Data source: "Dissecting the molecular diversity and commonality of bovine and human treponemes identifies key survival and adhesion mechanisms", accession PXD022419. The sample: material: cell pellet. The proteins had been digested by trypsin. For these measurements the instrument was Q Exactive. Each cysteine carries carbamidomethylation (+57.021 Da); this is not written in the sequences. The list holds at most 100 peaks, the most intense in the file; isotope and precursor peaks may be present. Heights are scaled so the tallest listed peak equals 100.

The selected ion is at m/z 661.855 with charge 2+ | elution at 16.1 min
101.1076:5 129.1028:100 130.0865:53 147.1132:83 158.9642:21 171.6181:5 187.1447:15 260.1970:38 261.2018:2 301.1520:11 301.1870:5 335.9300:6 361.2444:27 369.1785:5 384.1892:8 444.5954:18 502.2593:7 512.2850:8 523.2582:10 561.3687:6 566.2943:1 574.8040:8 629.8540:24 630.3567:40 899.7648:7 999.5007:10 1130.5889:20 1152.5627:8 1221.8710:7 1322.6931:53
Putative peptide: KGDM(+15.99)KGETVTIK (very likely)
Modifications: oxidation on M4; Elemental formula: C55H99N15O20S; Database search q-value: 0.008; Protein: Maltodextrin-binding protein (HMPREF9195_02129, A0AA87NKD9); Residues: 30-41
Labelled peaks:
147.1132  y1
260.1970  y2
361.2444  y3
561.3687  y5
301.1520  b3
129.1028  y1-H2O
130.0865  y1-NH3
384.1892  b4-CH4SO
512.2850  b5-CH4SO
523.2582  b10-H2O++
101.1076  a1
629.8540  precursor-CH4SO++
1322.6931  precursor
261.2018  y2 M+1